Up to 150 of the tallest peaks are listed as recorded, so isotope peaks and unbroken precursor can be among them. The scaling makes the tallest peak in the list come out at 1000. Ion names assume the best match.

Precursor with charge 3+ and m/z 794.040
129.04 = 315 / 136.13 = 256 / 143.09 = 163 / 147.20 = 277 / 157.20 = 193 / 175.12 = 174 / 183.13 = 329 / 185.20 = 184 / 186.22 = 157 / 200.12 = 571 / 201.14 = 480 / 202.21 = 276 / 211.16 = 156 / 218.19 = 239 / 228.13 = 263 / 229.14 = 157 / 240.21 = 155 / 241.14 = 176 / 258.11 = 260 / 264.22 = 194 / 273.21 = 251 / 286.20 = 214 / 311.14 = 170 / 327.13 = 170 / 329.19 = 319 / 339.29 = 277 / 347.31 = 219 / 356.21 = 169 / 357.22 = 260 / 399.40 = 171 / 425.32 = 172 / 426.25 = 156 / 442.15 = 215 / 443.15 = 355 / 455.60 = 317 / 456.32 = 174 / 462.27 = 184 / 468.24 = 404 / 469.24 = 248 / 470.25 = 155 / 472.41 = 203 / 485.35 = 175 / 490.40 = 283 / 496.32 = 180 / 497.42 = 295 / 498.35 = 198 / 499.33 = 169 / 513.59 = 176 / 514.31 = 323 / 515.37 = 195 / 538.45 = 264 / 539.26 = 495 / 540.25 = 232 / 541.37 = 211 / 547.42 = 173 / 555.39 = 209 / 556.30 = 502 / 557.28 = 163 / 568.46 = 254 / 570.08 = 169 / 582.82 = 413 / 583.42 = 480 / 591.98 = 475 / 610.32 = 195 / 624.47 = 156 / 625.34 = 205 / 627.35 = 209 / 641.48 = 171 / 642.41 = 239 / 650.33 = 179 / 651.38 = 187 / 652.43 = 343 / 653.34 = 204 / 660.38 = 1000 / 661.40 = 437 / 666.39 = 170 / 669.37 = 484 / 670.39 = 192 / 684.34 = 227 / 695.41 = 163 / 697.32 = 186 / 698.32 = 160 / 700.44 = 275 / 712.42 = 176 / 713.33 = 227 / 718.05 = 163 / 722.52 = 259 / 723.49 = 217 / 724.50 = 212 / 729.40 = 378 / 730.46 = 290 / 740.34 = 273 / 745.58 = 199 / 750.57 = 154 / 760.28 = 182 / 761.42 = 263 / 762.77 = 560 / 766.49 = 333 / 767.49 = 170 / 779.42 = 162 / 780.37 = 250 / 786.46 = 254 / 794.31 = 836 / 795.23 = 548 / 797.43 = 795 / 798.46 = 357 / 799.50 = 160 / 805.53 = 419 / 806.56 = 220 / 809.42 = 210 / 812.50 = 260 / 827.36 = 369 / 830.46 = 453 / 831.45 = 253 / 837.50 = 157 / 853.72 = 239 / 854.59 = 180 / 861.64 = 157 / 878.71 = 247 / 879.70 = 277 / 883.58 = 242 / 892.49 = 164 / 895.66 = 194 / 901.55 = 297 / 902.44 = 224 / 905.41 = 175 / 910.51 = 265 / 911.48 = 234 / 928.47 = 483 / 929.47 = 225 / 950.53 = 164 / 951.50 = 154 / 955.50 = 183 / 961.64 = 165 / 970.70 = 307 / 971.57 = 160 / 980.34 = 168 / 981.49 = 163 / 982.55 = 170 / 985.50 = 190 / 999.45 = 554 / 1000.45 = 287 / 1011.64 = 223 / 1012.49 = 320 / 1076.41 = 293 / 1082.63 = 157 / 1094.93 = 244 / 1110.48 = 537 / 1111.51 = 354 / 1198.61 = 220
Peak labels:
mz,ion
147.20,y1
200.12,a2 or y2-H2O
211.16,b2-NH3
218.19,y2
228.13,b2
347.31,y3
356.21,b3
462.27,y4
468.24,b4-NH3
485.35,b4
539.26,b5-NH3
540.25,b5-NH3 isotope
556.30,b5 or b11^2
582.82,b12-H2O^2
591.98,b12^2
627.35,b13^2
651.38,b6-H2O
660.38,y6
661.40,y6 isotope
669.37,b6
670.39,b6 isotope
729.40,y7-H3PO4
740.34,b7
779.42,b8-H2O
780.37,b8-NH3
797.43,b8
798.46,b8 isotope
827.36,y7
830.46,y8-H3PO4
831.45,y8-H3PO4 isotope
892.49,b9-H2O
910.51,b9
928.47,y8
929.47,y8 isotope
999.45,y9
1000.45,y9 isotope
1198.61,y11
Match: QVQEAIAGISNAAQATS[Phospho]PTDEAK (very likely)
PTMs: phosphorylation on S17
Elemental formula: C95H159N28O41P
Calculated mass: 2379.0955 Da
Backbone bonds with an ion: 17 of 22
Organism: Homo sapiens

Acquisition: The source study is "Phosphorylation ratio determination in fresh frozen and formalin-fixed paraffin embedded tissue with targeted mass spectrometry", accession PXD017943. The biological material was derived from Homo sapiens. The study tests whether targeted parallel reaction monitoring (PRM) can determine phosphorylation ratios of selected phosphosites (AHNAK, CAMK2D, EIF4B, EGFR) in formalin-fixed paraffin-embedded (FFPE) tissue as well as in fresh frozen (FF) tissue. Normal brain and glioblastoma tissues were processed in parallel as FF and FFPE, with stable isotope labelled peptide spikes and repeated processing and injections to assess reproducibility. Sample conditions: material: fresh frozen brain tissue; clinical group: normal brain. Acquisition was done on Orbitrap Fusion Lumos. Fragment m/z values are accurate only to about 0.5.